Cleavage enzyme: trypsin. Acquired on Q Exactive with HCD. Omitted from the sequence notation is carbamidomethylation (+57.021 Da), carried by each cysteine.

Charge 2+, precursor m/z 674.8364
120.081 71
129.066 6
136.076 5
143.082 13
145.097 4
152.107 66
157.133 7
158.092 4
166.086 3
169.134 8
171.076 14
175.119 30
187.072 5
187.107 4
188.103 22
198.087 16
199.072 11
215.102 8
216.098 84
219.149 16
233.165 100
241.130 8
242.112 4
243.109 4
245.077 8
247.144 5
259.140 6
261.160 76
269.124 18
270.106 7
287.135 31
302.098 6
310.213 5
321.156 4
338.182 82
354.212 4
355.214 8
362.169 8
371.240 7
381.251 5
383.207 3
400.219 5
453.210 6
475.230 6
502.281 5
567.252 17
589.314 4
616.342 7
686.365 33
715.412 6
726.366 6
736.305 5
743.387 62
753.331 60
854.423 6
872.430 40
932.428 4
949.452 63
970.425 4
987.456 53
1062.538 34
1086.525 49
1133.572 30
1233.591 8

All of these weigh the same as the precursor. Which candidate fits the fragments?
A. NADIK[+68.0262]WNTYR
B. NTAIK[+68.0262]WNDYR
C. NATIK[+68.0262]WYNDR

B
Totals of matched b and y ions: 2 for A, 12 for B and 8 for C.

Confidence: 99%
What each peak is:
* 216.10 = b2
* 338.18 = y2
* 949.45 = y6
* 753.33 = y5
* 1062.54 = y7
* 287.14 = b3
* 1133.57 = y8
* 175.12 = y1
* 188.10 = a2
* 269.12 = b3-H2O
* 567.25 = y4
* 198.09 = b2-H2O
* 199.07 = b2-NH3
* 355.21 = K[+68.0262]W-CO internal
* 270.11 = b3-NH3
* 259.14 = a3
* 475.23 = y6(2+)
* 453.21 = y3
* 136.08 = Imm-Y
* 400.22 = b4
* 310.21 = IK[+68.0262] internal
* 381.25 = AIK[+68.0262] internal
* 736.31 = y5-NH3
* 932.43 = y6-NH3
* 321.16 = y2-NH3
* 158.09 = y1-NH3
* 383.21 = K[+68.0262]W internal